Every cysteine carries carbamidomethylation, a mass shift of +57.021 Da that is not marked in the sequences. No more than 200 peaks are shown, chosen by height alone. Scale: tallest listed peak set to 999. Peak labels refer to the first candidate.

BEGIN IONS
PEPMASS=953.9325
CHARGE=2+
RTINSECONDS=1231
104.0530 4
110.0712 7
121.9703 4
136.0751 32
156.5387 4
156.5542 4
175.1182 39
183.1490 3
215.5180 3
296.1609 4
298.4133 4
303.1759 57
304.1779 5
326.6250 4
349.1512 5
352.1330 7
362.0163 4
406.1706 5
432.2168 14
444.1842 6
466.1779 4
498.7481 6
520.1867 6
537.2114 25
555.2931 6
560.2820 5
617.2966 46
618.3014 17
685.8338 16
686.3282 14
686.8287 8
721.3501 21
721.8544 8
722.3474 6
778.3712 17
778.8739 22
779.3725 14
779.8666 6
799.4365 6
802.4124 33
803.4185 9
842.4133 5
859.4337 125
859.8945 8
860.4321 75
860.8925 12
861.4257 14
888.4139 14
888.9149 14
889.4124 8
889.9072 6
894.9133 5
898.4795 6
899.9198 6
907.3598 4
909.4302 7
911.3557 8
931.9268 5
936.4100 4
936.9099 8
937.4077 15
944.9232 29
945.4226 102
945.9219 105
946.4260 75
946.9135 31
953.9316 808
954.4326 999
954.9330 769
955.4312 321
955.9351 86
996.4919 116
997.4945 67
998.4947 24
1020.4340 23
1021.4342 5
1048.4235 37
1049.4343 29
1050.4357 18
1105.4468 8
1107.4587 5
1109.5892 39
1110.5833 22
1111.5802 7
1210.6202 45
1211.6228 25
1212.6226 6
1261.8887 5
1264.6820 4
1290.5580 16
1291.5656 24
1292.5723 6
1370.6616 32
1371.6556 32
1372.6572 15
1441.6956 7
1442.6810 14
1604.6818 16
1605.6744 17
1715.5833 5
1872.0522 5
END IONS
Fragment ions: Imm-M at 104.0530; Imm-H at 110.0712; Imm-Y at 136.0751; y1 at 175.1182; y2 at 303.1759; y2 isotope at 304.1779; int YNA at 349.1512; b3 at 352.1330; int GYNA at 406.1706; y3 at 432.2168; b4 at 466.1779; y9²⁺ at 498.7481; b5-NH3 at 520.1867; b5 at 537.2114; y10²⁺ at 555.2931; y4 at 560.2820; y5 at 617.2966; y5 isotope at 618.3014; y12²⁺ at 685.8338; y13²⁺ at 721.3501; y13²⁺ isotope at 721.8544; y14²⁺ at 778.3712; y14²⁺ isotope at 778.8739; y14²⁺ 2nd isotope at 779.3725; y7 at 802.4124; y7 isotope at 803.4185; y8-NH3 at 842.4133; y8 at 859.4337; y15²⁺ at 859.8945; y8 isotope at 860.4321; y16²⁺ at 888.4139; y16²⁺ isotope at 888.9149; y16²⁺ 2nd isotope at 889.4124; y16²⁺ 3rd isotope at 889.9072; b8 at 911.3557; p-H2O²⁺ at 944.9232; p-NH3²⁺ at 945.4226; p-NH3²⁺ isotope at 945.9219; p-NH3²⁺ 2nd isotope at 946.4260; p²⁺ at 953.9316; p²⁺ isotope at 954.4326; p²⁺ 2nd isotope at 954.9330; p²⁺ 3rd isotope at 955.4312; y9 at 996.4919; y9 isotope at 997.4945; y9 2nd isotope at 998.4947; a9 at 1020.4340; a9 isotope at 1021.4342; b9 at 1048.4235; b9 isotope at 1049.4343; b9 2nd isotope at 1050.4357; b10 at 1105.4468; y10 at 1109.5892; y10 isotope at 1110.5833; y10 2nd isotope at 1111.5802; y11 at 1210.6202; y11 isotope at 1211.6228; y11 2nd isotope at 1212.6226; b12 at 1290.5580; b12 isotope at 1291.5656; b12 2nd isotope at 1292.5723; y12 at 1370.6616; y12 isotope at 1371.6556; y12 2nd isotope at 1372.6572; y13 at 1441.6956; b15 at 1604.6818; b15 isotope at 1605.6744
Sequence: MGYNACTLHGGKGQEQR
Confidence in the match: 99%
Other contenders: -
Formula: C77H123N27O26S2
Precursor mass error: -3.6 ppm
Intensity explained: 93%
Bond coverage: 15 of 16
From protein: Probable ATP-dependent RNA helicase DDX23 (DDX23, Q9BUQ8)
Measured neutral mass: 1905.850 Da
Residues whose order the peaks leave open: G11-K12

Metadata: The material is from Homo sapiens. Recorded for this sample: extract: whole proteome; method: triplex SILAC (light/medium/heavy), basic reversed-phase fractionation, Q Exactive; silac mix: light lenalidomide 1 uM, medium lenalidomide 10 uM, heavy DMSO; fraction: 21. Cleavage enzyme: trypsin. Tandem mass spectra were obtained by HCD.